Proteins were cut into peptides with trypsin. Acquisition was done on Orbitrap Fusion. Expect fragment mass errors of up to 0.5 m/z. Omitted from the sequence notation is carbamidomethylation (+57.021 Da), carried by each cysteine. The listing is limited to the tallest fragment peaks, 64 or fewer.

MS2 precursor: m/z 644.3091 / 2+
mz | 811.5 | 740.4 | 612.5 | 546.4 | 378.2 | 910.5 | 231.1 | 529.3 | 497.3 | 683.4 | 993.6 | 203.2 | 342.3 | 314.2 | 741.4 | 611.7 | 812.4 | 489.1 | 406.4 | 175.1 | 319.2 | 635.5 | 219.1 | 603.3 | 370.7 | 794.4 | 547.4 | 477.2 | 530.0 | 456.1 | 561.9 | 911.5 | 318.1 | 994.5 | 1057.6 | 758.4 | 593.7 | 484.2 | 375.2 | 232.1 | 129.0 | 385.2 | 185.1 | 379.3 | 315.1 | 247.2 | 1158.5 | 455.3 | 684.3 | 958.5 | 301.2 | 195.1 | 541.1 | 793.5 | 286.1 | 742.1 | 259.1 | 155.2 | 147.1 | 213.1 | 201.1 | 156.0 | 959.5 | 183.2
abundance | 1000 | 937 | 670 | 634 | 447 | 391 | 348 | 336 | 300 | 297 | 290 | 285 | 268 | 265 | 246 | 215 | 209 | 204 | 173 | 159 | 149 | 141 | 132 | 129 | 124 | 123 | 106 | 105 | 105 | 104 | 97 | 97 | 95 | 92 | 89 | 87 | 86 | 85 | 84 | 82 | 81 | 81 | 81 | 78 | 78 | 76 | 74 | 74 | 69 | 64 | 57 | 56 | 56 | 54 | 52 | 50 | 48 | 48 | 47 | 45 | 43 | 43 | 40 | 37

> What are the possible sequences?
TEM[Oxidation]VAGHGGLSGR [very high, 99%]

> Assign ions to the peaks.
175.1 = y1; 203.2 = a2; 213.1 = b2-H2O; 231.1 = b2; 301.2 = y3-H2O; 319.2 = y3; 342.3 = y7²⁺; 370.7 = y8²⁺; 378.2 = b3; 379.3 = b3+i; 406.4 = y9²⁺; 477.2 = b4; 546.4 = y6; 547.4 = y6+i; 593.7 = y12²⁺; 635.5 = p-H2O²⁺; 683.4 = y7; 684.3 = y7+i; 740.4 = y8; 741.4 = y8+i; 793.5 = y9-H2O; 794.4 = y9-NH3; 811.5 = y9; 812.4 = y9+i; 910.5 = y10; 911.5 = y10+i; 1057.6 = y11